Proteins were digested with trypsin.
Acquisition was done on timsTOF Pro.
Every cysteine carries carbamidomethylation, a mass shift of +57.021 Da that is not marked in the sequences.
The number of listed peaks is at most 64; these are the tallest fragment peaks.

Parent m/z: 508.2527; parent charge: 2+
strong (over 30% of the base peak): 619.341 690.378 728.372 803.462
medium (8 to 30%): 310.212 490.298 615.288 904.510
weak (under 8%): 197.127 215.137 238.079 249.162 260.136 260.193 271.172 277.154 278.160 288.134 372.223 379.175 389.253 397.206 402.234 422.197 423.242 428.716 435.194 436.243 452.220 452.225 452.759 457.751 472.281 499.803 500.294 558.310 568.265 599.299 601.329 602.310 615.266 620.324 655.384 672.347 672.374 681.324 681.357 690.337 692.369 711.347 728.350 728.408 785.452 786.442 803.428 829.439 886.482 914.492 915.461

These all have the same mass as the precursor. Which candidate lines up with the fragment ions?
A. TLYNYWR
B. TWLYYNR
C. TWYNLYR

B: TWLYYNR.

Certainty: 85%
Labelled peaks: 260.136 a2; 288.134 b2; 435.194 y3-NH3; 452.225 y3; 615.288 y4; 711.347 y5-NH3; 728.372 y5